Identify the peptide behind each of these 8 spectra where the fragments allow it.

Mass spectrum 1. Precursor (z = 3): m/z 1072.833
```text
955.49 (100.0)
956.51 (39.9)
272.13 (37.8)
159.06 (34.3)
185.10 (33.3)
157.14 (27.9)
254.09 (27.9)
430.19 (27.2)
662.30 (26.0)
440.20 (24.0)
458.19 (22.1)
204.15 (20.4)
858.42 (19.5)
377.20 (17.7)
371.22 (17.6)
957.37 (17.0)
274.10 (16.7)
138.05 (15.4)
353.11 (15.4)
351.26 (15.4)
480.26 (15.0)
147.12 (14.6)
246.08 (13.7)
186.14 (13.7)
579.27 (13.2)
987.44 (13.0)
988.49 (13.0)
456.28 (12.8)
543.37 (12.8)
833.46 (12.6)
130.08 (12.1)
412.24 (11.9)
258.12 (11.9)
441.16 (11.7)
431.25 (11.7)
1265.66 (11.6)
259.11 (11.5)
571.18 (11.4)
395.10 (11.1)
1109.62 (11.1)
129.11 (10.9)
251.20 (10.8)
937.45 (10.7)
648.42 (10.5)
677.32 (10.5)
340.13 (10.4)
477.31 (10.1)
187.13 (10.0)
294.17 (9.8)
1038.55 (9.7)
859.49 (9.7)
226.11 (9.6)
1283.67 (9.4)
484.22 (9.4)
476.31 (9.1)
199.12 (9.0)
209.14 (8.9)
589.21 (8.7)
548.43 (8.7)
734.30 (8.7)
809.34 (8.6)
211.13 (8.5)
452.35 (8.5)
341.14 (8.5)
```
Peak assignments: -
Potential peptides: unknown
Measured neutral mass: 3215.477 Da

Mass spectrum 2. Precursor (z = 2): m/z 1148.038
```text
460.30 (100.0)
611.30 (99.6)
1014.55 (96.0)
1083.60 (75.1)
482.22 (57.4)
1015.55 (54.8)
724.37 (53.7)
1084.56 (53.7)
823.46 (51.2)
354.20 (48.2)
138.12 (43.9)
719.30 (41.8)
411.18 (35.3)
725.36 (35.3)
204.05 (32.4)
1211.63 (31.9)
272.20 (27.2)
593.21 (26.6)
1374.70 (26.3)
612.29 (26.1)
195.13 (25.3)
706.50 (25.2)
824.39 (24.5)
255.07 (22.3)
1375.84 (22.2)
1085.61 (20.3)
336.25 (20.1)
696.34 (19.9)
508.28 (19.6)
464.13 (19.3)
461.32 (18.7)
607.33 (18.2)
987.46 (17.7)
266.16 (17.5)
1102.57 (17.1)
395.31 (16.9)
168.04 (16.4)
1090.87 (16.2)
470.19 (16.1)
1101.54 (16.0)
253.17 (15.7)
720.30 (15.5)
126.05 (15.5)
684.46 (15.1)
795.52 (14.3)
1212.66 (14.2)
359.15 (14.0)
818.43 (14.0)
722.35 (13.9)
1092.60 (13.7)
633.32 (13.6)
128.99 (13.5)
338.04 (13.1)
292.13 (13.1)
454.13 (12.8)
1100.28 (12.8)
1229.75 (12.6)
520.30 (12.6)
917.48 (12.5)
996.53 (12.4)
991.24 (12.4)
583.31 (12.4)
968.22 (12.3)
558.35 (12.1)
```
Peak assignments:
272.20 → y2
359.15 → y3
460.30 → y4
719.30 → y7
818.43 → y8
917.48 → y9
1014.55 → y10
354.20 → b3
411.18 → b4
482.22 → b5
611.30 → b6
724.37 → b7
823.46 → b8
996.53 → y10-H2O
1083.60 → y11-H3PO4
1211.63 → y12-H3PO4
1374.70 → y13-H3PO4
991.24 → y19-H3PO4^2+
336.25 → b3-H2O
464.13 → b5-H2O
593.21 → b6-H2O
583.31 → a6
696.34 → a7
795.52 → a8
461.32 → y4 iso1
612.29 → b6 iso1
720.30 → y7 iso1
824.39 → b8 iso1
1015.55 → y10 iso1
1084.56 → y11-H3PO4 iso1
1212.66 → y12-H3PO4 iso1
1375.84 → y13-H3PO4 iso1
Potential peptides: {"TDHGAEIVYKS[Phospho]PVVSGDTSPR": "high, 99%"}
Modified residues: phosphorylation on S11; Measured neutral mass: 2294.061 Da; Order taken from the database: T1-H3, Y9-S11, S15-D17, P20-R21

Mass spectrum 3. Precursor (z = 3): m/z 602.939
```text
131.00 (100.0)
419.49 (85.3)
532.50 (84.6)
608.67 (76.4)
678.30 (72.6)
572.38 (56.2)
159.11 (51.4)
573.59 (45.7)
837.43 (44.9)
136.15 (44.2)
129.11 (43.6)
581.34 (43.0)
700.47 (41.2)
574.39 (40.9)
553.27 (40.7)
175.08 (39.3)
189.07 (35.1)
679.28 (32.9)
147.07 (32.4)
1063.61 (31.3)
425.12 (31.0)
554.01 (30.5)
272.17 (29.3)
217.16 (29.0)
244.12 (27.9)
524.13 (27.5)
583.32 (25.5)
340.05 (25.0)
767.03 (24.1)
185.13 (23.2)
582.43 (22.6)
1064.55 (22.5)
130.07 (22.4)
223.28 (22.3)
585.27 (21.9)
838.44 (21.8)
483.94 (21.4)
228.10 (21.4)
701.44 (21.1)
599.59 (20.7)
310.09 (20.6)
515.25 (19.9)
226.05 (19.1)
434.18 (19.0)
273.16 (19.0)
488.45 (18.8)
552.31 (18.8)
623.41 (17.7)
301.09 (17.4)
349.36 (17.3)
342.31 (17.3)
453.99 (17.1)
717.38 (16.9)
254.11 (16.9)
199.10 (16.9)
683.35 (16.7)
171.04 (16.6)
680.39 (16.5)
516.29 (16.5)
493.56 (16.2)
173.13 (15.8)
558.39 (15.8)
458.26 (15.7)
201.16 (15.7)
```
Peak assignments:
175.08 → y1
201.16 → y3^2+
572.38 → y6
700.47 → y7
837.43 → y8
419.49 → y8^2+
483.94 → y9^2+
1063.61 → y10
532.50 → y10^2+
159.11 → b2
554.01 → b10^2+
228.10 → b3-H2O
131.00 → a2
458.26 → y4 or b5-H2O
701.44 → y7 iso1
838.44 → y8 iso1
1064.55 → y10 iso1
Potential peptides: {"SASETST[Phospho]PEHQGGGLLR": "low, 50%", "SASET[Phospho]STPEHQGGGLLR": "very low, 20%", "SASETS[Phospho]TPEHQGGGLLR": "very low, 20%", "SAS[Phospho]ETSTPEHQGGGLLR": "very low, 5%"}
The site of the modification is ambiguous.
Measured neutral mass: 1805.795 Da

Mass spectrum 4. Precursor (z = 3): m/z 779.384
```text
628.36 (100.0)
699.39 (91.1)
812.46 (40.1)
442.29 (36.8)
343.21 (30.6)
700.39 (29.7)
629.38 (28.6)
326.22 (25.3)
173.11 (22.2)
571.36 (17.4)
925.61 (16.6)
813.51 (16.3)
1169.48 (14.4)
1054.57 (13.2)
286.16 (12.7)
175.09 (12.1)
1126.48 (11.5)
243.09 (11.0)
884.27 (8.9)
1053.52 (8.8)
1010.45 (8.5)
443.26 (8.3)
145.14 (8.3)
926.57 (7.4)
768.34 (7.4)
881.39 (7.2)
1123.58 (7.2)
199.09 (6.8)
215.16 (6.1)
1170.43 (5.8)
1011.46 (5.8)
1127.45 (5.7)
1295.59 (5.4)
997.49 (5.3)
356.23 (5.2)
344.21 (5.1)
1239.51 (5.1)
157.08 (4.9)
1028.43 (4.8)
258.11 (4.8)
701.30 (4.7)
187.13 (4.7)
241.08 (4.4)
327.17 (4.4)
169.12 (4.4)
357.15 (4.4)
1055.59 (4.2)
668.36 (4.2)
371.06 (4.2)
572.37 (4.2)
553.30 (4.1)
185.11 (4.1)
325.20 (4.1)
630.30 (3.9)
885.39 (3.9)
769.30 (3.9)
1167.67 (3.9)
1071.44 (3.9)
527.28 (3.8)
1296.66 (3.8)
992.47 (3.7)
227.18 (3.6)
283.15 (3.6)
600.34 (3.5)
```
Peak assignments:
175.09 → y1
343.21 → y3
442.29 → y4
699.39 → y7
812.46 → y8
925.61 → y9
1054.57 → y10
1167.67 → y11
173.11 → b2
286.16 → b3
1169.48 → b12
157.08 → y1-H2O
325.20 → y3-H2O
326.22 → y3-NH3
668.36 → y13-H2O^2+
1071.44 → b12-H3PO4
145.14 → a2
258.11 → a3
600.34 → a7
571.36 → y5 or b6
628.36 → y6 or b7
443.26 → y4 iso1
700.39 → y7 iso1
813.51 → y8 iso1
926.57 → y9 iso1
1055.59 → y10 iso1
1170.43 → b12 iso1
Potential peptides: {"TALPTSGSS[Phospho]TGELELLAGEVPAR": "very low, 35%", "TALPTSGS[Phospho]STGELELLAGEVPAR": "very low, 25%", "TALPTSGSST[Phospho]GELELLAGEVPAR": "very low, 20%", "TALPTS[Phospho]GSSTGELELLAGEVPAR": "very low, 10%"}
The site of the modification is ambiguous.
Measured neutral mass: 2335.130 Da

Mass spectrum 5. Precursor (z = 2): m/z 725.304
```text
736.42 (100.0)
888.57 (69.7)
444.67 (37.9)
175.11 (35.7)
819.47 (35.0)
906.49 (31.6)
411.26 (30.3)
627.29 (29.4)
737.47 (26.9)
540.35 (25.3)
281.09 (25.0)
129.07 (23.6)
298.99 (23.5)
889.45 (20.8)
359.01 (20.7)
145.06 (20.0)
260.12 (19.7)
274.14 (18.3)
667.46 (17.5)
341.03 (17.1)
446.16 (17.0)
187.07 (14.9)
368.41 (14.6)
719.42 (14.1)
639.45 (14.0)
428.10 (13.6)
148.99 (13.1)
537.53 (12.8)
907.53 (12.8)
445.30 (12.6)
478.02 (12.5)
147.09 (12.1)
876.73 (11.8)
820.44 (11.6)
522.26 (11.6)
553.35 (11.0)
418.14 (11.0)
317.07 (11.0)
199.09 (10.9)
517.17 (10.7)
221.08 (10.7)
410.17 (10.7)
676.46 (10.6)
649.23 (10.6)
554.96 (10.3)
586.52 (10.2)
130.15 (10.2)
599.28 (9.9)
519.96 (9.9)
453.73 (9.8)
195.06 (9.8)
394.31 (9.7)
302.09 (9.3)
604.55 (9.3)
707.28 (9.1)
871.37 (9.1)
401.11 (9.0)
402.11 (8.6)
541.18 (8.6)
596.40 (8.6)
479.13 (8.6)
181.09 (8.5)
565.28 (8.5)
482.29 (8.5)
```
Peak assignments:
175.11 → y1
274.14 → y2
411.26 → y3
540.35 → y4
639.45 → y5
736.42 → y6
145.06 → b2
260.12 → b3
317.07 → b4
446.16 → b5
522.26 → y4-H2O
719.42 → y6-NH3
819.47 → y7-H3PO4
906.49 → y8-H3PO4
428.10 → b5-H2O
418.14 → a5
676.46 → precursor-H3PO4^2+
541.18 → y4 iso1
737.47 → y6 iso1
820.44 → y7-H3PO4 iso1
907.53 → y8-H3PO4 iso1
Potential peptides: {"SGDGEST[Phospho]PVEHVR": "fairly high, 95%"}
Modified residues: phosphorylation on T7; Measured neutral mass: 1448.593 Da; Order taken from the database: S1-G2, S6-T7

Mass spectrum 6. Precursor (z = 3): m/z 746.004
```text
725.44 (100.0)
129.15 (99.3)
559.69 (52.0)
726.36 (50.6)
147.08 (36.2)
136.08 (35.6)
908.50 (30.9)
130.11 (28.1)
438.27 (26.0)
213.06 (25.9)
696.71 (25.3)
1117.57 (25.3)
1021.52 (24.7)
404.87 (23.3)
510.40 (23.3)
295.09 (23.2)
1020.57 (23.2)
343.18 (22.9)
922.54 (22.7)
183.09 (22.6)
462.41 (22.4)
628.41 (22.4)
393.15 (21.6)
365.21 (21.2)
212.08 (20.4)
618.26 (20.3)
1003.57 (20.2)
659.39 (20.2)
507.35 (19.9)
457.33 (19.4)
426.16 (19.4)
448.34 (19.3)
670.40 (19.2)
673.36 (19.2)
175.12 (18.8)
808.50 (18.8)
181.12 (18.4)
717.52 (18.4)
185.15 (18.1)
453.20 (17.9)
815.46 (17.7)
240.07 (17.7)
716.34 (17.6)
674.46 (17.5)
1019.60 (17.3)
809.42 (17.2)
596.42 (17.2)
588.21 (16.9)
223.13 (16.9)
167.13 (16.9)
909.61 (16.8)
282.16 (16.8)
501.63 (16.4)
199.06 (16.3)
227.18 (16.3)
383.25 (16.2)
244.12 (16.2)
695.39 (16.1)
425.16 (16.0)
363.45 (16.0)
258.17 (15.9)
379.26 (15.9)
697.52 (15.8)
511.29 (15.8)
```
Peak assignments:
147.08 → y1
343.18 → y3
628.41 → y6
725.44 → y7
363.45 → y7^2+
1117.57 → y10
258.17 → b2
425.16 → b3
129.15 → y1-H2O
808.50 → y8-H3PO4
1019.60 → y10-H3PO4
716.34 → b6-H2O
1021.52 → b10-H3PO4
213.06 → b3^2+ or b4-H3PO4^2+
426.16 → b8-H3PO4^2+ or y4-H2O
559.69 → y10^2+ or b11-H3PO4^2+
922.54 → y9-H3PO4 or b9-H3PO4
1020.57 → y9 or b9
726.36 → y7 iso1
Potential peptides: {"EKS[Phospho]PPDQSAVPNT[Phospho]PPSTPVK": "fairly high, 95%"}
Modified residues: phosphorylation on S3 and phosphorylation on T13; Measured neutral mass: 2234.990 Da; Order taken from the database: E1-K2, P4-V10, P11-T13, P15-T17, P18-V19

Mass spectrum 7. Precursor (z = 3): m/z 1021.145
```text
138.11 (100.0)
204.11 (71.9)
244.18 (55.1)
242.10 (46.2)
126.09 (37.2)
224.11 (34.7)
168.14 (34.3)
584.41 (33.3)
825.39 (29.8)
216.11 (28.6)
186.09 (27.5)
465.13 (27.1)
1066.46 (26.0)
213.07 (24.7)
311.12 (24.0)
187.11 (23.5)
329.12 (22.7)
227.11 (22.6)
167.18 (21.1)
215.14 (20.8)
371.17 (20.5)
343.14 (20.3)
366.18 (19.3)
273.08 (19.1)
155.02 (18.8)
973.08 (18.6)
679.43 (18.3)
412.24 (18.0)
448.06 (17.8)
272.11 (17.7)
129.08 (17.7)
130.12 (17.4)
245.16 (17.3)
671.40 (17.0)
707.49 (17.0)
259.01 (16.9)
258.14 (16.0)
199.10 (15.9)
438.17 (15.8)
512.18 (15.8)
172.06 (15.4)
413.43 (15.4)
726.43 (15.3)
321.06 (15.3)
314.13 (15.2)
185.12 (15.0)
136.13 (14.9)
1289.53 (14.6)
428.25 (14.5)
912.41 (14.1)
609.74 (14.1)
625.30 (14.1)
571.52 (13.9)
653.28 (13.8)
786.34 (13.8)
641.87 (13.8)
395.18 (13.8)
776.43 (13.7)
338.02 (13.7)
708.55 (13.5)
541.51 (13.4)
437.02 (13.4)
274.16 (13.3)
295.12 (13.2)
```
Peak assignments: -
Potential peptides: unknown
Measured neutral mass: 3060.413 Da

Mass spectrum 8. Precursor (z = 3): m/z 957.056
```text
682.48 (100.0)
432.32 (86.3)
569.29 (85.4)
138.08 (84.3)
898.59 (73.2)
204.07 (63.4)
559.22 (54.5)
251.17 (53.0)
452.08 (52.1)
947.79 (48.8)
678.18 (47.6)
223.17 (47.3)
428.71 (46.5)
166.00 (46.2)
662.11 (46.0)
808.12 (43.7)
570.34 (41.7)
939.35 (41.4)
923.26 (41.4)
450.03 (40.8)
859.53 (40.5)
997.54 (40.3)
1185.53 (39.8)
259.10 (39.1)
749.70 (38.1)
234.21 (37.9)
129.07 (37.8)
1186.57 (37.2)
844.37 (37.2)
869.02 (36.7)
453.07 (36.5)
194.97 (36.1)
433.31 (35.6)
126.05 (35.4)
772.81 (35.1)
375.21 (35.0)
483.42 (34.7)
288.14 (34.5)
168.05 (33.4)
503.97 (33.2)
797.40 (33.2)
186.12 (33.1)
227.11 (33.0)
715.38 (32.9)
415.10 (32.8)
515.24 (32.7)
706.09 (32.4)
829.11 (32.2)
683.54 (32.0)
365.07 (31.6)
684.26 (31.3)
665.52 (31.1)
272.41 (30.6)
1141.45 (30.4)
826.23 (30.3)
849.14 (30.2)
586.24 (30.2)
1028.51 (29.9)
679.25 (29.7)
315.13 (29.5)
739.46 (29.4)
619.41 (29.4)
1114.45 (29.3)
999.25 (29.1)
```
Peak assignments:
288.14 → y2
375.21 → y3
432.32 → y4
569.29 → y5
682.48 → y6
797.40 → y7
898.59 → y8
1185.53 → y11
251.17 → b2
126.05 → b2^2+
365.07 → b3
939.35 → b8
1141.45 → b10
223.17 → a2
570.34 → y5 iso1
683.54 → y6 iso1
1186.57 → y11 iso1
Potential peptides: {"LHNENAEMDSDSSSS[Phospho]GTETDLHGSLR": "very low, 30%", "LHNENAEMDSDS[Phospho]SSSGTETDLHGSLR": "very low, 15%", "LHNENAEMDSDSSS[Phospho]SGTETDLHGSLR": "very low, 15%", "LHNENAEMDS[Phospho]DSSSSGTETDLHGSLR": "very low, 15%", "other": "very low, 25%"}
The site of the modification is ambiguous.
Measured neutral mass: 2868.146 Da

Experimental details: organism=Mus musculus. These spectra were measured on Orbitrap Fusion Lumos. Fragment tolerance: 0.5 m/z.